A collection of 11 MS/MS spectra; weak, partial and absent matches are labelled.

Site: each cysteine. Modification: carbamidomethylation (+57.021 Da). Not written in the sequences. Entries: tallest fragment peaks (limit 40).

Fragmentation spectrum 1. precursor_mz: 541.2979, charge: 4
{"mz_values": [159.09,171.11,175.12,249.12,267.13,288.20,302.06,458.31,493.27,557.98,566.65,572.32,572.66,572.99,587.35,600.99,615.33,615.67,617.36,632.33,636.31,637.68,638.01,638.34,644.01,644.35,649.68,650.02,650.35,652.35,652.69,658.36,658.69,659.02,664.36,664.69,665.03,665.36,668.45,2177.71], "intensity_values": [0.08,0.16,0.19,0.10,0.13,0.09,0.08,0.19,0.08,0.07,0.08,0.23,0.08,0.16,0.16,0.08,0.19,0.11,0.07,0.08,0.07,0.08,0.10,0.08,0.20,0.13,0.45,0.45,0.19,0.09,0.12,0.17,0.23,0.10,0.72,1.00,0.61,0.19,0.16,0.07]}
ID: no reliable match

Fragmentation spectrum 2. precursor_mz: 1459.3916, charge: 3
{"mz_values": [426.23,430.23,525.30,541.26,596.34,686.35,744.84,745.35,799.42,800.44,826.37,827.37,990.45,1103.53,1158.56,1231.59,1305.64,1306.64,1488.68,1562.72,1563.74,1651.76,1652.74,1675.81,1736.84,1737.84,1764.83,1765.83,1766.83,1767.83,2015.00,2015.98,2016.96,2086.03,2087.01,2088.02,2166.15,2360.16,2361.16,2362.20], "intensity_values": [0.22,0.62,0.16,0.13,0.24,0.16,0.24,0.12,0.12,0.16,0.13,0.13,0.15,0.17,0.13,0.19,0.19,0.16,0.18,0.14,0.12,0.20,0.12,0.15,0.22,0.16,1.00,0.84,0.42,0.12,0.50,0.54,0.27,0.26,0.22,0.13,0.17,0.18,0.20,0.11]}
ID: not identified

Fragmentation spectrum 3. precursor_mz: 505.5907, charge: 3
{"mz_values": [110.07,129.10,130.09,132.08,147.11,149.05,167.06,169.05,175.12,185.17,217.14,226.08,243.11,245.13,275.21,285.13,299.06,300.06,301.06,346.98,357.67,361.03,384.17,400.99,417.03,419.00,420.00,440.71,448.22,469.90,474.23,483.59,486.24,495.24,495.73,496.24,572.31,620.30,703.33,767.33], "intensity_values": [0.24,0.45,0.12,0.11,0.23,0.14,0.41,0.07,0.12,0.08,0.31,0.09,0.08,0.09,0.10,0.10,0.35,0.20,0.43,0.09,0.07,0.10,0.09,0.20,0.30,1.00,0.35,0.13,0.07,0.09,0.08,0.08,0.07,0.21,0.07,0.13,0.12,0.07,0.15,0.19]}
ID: [Acetyl]-SSNRLS[Phospho]IKSSSVK (prob. 0.45) or [Acetyl]-S[Phospho]SNRLSIKSSSVK (prob. 0.25) or [Acetyl]-SSNRLSIKS[Phospho]SSVK (prob. 0.15) or [Acetyl]-SSNRLSIKSS[Phospho]SVK (prob. 0.05)
Same sequence; the site is what is uncertain.
Interpreted peaks (top candidate):
129.10 y1-H2O
147.11 y1
167.06 y3++
217.14 b2
301.06 b5++
384.17 b6++
440.71 b7++
495.73 b8-H2O++
572.31 a5
767.33 b6

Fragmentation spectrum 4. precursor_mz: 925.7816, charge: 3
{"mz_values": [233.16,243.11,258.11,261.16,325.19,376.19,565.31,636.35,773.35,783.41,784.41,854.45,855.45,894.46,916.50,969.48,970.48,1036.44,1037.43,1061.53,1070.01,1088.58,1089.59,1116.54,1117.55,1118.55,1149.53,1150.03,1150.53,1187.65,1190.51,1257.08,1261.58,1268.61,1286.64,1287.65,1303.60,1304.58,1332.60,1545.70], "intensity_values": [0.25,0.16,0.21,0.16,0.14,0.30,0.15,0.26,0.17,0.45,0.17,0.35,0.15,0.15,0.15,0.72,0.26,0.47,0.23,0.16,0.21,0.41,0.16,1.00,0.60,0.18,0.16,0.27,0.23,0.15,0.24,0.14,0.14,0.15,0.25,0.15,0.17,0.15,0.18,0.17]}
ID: unassigned

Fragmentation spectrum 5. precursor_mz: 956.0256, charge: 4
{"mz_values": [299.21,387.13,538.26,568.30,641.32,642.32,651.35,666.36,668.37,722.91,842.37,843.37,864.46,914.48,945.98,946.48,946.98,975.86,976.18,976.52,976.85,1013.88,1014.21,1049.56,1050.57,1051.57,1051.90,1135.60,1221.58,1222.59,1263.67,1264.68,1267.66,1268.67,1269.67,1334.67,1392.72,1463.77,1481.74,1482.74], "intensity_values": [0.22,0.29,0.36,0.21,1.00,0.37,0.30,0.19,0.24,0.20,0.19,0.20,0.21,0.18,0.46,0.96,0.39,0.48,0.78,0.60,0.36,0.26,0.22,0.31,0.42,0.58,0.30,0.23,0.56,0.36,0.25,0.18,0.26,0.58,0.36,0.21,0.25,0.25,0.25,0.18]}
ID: unknown

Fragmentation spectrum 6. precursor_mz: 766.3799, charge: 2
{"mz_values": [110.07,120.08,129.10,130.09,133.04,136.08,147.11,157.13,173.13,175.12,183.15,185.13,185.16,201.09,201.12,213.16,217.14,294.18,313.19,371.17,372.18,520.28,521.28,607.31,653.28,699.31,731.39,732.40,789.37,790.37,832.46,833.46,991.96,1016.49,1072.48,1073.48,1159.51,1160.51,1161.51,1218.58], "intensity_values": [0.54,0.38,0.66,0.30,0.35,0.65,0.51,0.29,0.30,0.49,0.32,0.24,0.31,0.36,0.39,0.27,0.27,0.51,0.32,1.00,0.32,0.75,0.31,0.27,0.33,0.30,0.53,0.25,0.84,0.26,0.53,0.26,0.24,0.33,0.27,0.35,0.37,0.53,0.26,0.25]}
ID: AGTPSPIQLQS[Phospho]PAGK (prob. 0.90)
Explained intensity: 16%
Interpreted peaks:
129.10 b2
147.11 y1
213.16 b3-NH3
1159.51 b12-H3PO4
1160.51 b11
1161.51 b11 isotope

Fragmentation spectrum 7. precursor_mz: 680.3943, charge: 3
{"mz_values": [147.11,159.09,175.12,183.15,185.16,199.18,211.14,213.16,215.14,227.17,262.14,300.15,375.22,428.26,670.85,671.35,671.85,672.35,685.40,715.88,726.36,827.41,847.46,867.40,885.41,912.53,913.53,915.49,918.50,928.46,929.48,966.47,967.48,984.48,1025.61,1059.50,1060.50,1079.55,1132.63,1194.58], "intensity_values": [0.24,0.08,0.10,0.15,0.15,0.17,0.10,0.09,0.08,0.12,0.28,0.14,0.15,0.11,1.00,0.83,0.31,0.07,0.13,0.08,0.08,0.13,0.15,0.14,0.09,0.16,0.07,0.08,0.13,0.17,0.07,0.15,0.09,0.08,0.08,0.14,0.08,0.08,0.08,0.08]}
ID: none found

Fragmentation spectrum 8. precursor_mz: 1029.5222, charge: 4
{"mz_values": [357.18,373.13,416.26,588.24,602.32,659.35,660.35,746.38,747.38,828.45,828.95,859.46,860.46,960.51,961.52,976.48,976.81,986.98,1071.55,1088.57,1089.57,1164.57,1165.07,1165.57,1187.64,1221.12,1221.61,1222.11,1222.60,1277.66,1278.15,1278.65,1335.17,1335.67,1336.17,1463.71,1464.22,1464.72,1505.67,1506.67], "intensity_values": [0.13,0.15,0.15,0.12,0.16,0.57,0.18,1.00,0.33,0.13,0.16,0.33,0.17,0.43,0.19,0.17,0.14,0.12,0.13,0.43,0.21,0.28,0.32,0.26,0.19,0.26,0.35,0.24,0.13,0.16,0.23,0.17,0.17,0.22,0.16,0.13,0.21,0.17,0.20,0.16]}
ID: no reliable match

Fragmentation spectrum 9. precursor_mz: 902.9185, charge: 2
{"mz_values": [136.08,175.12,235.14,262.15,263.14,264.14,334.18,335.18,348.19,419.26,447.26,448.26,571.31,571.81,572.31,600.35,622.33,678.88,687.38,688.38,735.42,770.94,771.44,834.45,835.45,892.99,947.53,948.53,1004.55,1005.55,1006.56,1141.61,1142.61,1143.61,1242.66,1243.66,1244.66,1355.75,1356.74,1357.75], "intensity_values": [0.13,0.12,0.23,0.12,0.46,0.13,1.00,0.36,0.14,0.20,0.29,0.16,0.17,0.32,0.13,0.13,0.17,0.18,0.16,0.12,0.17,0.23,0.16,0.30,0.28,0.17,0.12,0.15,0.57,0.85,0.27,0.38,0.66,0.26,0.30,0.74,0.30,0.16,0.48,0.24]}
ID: [Acetyl]-EYNDPT[Phospho]YLRLRDK (prob. 0.80) or [Acetyl]-EYNDPTY[Phospho]LRLRDK (prob. 0.15)
Same sequence; the site is what is uncertain.
Interpreted peaks (top candidate):
136.08 imm. Y
262.15 y2
678.88 y10++
687.38 y5
1005.55 b7
1006.56 b7 isotope
1356.74 y10
1357.75 y10 isotope

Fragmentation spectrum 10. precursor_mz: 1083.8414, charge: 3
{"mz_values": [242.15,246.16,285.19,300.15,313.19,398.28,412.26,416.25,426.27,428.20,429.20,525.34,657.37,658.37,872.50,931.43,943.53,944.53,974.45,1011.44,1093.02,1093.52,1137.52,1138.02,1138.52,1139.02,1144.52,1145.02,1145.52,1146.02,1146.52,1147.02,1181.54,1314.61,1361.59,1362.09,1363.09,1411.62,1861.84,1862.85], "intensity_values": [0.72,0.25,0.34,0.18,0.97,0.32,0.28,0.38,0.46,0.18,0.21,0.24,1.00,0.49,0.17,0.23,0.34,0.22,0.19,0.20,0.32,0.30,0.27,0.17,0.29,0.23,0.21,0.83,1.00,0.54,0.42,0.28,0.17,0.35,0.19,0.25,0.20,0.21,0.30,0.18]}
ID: no peptide assigned

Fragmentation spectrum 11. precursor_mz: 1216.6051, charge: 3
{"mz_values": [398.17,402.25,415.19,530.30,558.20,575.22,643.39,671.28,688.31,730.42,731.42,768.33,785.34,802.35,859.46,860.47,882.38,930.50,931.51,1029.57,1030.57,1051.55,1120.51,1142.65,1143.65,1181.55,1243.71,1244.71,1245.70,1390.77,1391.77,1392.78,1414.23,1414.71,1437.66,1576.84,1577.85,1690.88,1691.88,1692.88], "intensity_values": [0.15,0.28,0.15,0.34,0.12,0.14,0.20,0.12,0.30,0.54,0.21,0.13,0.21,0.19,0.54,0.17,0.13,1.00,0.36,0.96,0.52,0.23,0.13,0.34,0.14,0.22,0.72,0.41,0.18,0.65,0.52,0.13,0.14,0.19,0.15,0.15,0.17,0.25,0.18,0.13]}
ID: not identified

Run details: The biological source of the sample is Homo sapiens. Instrument used: Q Exactive. The fragment scans are low resolution (about ±0.5 m/z).